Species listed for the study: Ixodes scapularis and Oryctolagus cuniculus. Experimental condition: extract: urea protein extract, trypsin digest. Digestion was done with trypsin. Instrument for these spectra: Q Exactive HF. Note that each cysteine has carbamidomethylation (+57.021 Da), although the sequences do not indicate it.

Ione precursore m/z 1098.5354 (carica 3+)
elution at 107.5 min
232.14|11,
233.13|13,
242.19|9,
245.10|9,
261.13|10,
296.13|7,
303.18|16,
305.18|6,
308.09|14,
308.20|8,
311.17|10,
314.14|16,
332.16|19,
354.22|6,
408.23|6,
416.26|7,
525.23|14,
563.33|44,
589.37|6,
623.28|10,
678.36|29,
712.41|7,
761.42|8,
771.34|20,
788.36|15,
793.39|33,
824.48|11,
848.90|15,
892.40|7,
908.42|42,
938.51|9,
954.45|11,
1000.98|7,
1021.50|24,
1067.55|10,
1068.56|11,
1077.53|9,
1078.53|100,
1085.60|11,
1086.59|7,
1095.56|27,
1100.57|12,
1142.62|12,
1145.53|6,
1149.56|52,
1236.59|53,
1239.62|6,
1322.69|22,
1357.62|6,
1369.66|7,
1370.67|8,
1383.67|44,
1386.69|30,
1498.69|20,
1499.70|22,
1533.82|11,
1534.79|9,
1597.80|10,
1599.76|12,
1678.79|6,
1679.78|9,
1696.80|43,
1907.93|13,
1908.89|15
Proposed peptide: LKGPPPSFNFGPM[Oxidation]PNPTDFSAGLDDDFLAGR
ID confidence: 99%
Mods: oxidation on M13 | Chemical formula: C149H217N37O46S | Calculated mass: 3292.5499 Da | Cleavages seen: 21 of 30 | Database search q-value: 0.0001 | Neutral mass: 3292.584 Da | Order taken from the database: L1-K2, G3-F8, P12-M13, P14-N15, G30-R31
What each peak is:
232.14|11 (y2),
233.13|13 (?),
242.19|9 (b2),
245.10|9 (internal PM[Oxidation]),
261.13|10 (?),
296.13|7 (internal PTD-H2O),
303.18|16 (y3),
305.18|6 (?),
308.09|14 (?),
308.20|8 (?),
311.17|10 (?),
314.14|16 (internal PTD),
332.16|19 (internal PSF),
354.22|6 (?),
408.23|6 (?),
416.26|7 (y4),
525.23|14 (internal PNPTD),
563.33|44 (y5),
589.37|6 (?),
623.28|10 (?),
678.36|29 (y6),
712.41|7 (?),
761.42|8 (?),
771.34|20 (?),
788.36|15 (?),
793.39|33 (y7),
824.48|11 (b8),
848.90|15 (y16 2+),
892.40|7 (?),
908.42|42 (y8),
938.51|9 (b9),
954.45|11 (y18 2+),
1000.98|7 (?),
1021.50|24 (y9),
1067.55|10 (?),
1068.56|11 (b10-NH3),
1077.53|9 (?),
1078.53|100 (y10),
1085.60|11 (b10),
1086.59|7 (?),
1095.56|27 (?),
1100.57|12 (?),
1142.62|12 (b11),
1145.53|6 (?),
1149.56|52 (y11),
1236.59|53 (y12),
1239.62|6 (?),
1322.69|22 (b13-CH4SO),
1357.62|6 (b26-NH3 2+),
1369.66|7 (b13-NH3),
1370.67|8 (b13-NH3 isotope),
1383.67|44 (y13),
1386.69|30 (b13),
1498.69|20 (y14),
1499.70|22 (y14 isotope),
1533.82|11 (?),
1534.79|9 (?),
1597.80|10 (b15),
1599.76|12 (y15),
1678.79|6 (y16-H2O),
1679.78|9 (y16-NH3),
1696.80|43 (y16),
1907.93|13 (?),
1908.89|15 (?)